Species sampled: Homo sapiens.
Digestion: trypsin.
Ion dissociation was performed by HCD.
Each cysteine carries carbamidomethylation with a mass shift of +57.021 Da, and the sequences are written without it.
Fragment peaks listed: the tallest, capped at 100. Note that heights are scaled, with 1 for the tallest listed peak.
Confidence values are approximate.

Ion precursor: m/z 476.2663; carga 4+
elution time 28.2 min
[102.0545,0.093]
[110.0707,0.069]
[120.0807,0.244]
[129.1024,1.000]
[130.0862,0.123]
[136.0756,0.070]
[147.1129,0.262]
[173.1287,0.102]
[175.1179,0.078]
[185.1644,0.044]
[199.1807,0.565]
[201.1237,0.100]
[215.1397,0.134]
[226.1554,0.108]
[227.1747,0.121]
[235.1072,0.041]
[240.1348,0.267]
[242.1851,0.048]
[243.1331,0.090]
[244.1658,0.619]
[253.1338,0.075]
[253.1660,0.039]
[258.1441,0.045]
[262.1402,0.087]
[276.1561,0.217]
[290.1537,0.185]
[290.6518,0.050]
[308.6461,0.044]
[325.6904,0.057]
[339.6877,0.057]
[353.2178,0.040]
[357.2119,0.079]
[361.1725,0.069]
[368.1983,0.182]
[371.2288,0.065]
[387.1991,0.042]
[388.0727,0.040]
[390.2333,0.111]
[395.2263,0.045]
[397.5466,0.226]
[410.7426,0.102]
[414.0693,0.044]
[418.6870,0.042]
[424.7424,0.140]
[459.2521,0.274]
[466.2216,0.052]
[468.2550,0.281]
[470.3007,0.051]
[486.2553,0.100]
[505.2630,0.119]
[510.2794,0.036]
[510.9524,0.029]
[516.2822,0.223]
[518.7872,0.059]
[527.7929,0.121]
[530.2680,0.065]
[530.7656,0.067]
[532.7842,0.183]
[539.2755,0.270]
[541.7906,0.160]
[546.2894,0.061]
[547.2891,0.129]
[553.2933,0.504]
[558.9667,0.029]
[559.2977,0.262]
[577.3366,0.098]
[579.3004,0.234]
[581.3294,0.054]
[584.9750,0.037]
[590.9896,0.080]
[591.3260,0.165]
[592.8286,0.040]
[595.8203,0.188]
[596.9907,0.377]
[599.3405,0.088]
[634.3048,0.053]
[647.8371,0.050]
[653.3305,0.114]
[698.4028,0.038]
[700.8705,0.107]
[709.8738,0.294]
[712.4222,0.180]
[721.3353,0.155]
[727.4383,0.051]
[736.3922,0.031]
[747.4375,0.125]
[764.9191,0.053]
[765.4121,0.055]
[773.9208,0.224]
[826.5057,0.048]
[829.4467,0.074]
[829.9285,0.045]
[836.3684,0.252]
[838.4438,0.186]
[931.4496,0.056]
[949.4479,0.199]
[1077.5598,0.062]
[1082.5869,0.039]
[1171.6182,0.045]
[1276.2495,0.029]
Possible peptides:
- LIEKLDIKLDSEDKDK: 99%
Modifications: none; Theoretical neutral mass: 1901.0357 Da; Precursor error: +0.2 ppm; Intensity explained: 55%; Bonds covered: 15 of 15; Source protein: Elongation factor 2 (EEF2, P13639); Position in protein: 315-330; Organism: Homo sapiens; Neutral mass: 1901.036 Da
Identified fragments: [(129.1024, "y1-H2O"), (199.1807, "a2"), (596.9907, "y15+++"), (709.8738, "y12++"), (539.2755, "y9++"), (240.1348, "internal-EK-H2O"), (559.2977, "y14+++"), (147.1129, "y1"), (836.3684, "y7"), (397.5466, "y10+++"), (773.9208, "y13++"), (516.2822, "y13+++"), (949.4479, "y8"), (595.8203, "y10++"), (838.4438, "y14++"), (712.4222, "b6"), (721.3353, "y6"), (215.1397, "internal-IE-CO"), (130.0862, "y1-NH3"), (227.1747, "b2"), (505.2630, "y4"), (653.3305, "y11++"), (390.2333, "y3"), (700.8705, "y12-H2O++"), (486.2553, "internal-EKLD"), (102.0545, "imm(E)"), (243.1331, "internal-IE"), (262.1402, "y2"), (357.2119, "internal-KLD"), (253.1338, "y4++"), (829.4467, "y14-H2O++"), (361.1725, "y6++"), (530.7656, "y9-NH3++"), (530.2680, "y9-H2O++"), (371.2288, "internal-IEK"), (765.4121, "y13-NH3++"), (634.3048, "y5"), (764.9191, "y13-H2O++"), (466.2216, "y8-H2O++"), (470.3007, "internal-KLDI"), (242.1851, "internal-KL"), (829.9285, "y14-NH3++"), (258.1441, "internal-EK"), (418.6870, "y7++"), (353.2178, "internal-IEK-H2O")]